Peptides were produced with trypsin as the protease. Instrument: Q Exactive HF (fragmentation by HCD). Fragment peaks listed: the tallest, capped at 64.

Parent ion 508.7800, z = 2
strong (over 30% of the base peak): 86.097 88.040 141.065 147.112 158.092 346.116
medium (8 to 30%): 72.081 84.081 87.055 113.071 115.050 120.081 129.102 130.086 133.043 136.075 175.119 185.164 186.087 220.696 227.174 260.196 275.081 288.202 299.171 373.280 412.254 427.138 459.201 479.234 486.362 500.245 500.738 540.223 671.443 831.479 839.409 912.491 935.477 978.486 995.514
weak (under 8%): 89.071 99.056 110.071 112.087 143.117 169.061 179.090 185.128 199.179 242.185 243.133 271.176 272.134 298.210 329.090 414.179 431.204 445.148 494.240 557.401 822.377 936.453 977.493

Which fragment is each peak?
84.081 Imm-K-NH3
86.097 Imm-L/I
87.055 a1
129.102 y1-H2O
130.086 y1-NH3
133.043 Imm-C(cam)
147.112 y1
158.092 a2
169.061 b2-NH3
185.128 internal-AL
186.087 b2
199.179 internal-LL-CO
227.174 internal-LL
242.185 y2-H2O
260.196 y2
275.081 internal-C[Carbamidomethyl]N
298.210 internal-ALL
299.171 internal-NAL
329.090 b3-NH3
346.116 b3
373.280 y3
412.254 internal-NALL
459.201 internal-C[Carbamidomethyl]NAL
486.362 y4
557.401 y5
671.443 y6
831.479 y7

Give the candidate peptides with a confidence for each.
NAC[Carbamidomethyl]NALLLK
Certainty: 0.99
Other candidates: none close

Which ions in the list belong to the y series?
y1, y2, y3, y4, y5, y6 and y7.

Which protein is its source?
Enolase (ENO, Q8IJN7), residues 348 to 356.